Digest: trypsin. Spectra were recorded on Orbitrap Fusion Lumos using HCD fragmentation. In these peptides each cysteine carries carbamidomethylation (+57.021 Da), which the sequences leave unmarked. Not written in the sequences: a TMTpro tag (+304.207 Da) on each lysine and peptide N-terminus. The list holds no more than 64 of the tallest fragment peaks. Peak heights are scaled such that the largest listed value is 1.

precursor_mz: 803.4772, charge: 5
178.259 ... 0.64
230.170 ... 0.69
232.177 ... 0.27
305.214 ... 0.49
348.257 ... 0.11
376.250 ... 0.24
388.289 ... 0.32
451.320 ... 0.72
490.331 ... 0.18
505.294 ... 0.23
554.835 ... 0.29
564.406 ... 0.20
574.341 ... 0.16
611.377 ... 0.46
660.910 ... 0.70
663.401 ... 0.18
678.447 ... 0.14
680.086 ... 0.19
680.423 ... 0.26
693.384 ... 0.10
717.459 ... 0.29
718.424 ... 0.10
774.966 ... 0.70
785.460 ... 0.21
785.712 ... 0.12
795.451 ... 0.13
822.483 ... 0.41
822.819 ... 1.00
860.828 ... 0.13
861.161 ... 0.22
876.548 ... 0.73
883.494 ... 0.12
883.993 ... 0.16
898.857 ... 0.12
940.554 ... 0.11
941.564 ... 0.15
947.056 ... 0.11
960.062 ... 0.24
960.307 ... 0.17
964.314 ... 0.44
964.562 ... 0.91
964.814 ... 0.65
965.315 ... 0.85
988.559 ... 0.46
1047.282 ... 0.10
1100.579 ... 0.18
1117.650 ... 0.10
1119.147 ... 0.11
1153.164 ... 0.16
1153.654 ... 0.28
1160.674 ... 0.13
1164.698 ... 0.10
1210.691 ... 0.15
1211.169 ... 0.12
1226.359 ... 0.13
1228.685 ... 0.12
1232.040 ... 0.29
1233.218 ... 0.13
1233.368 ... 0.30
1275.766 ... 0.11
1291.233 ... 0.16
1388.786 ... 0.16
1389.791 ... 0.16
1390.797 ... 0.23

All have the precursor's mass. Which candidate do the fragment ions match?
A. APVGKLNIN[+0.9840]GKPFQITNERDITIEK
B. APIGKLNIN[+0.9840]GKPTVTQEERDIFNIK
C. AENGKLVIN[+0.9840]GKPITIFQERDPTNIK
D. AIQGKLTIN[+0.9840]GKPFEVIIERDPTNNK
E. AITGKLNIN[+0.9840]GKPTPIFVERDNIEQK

Option C, AENGKLVIN[+0.9840]GKPITIFQERDPTNIK.

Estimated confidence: 98%
Assigned peaks:
451.320 y(1)
564.406 y(2)
678.447 y(3)
876.548 y(5)
574.341 y(7)++
883.494 y(12)++
988.559 y(14)++
1233.218 y(16)++
822.483 y(16)+++
860.828 y(17)+++
376.250 b(1)
505.294 b(2)
554.835 b(5)++
611.377 b(6)++
660.910 b(7)++
717.459 b(8)++
774.966 b(9)++
680.086 b(11)+++
348.257 a(1)
305.214 tag ion
680.423 b(11)+++ M+1
822.819 y(16)+++ M+1
861.161 y(17)+++ M+1
883.993 y(12)++ M+1